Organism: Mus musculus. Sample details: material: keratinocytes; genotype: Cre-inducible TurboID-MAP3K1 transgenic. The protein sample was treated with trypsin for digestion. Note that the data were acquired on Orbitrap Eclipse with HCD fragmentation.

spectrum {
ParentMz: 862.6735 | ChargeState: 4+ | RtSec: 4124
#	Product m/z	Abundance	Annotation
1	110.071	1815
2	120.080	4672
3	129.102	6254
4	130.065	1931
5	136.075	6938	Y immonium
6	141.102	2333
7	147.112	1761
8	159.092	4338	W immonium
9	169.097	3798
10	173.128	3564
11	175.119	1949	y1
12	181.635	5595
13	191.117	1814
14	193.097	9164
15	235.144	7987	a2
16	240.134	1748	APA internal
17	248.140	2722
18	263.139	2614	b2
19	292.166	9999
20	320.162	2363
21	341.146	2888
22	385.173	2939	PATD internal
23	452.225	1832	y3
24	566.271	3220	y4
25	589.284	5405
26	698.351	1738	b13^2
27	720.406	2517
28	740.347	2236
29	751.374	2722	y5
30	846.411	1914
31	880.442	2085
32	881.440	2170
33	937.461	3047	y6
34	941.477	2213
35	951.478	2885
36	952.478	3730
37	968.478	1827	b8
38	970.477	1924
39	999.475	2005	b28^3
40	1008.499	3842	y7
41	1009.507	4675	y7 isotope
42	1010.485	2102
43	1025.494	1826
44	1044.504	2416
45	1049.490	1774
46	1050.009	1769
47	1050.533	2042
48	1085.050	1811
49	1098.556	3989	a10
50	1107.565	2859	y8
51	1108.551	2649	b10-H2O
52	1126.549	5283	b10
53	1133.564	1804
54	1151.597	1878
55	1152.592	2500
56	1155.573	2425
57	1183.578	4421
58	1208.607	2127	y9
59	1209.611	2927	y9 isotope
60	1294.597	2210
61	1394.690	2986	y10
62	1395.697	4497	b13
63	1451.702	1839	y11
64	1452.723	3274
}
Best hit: YVLTGRYDSAPATDGSGTALGWTVAWK(+57.02)NNYR
Certainty: tentative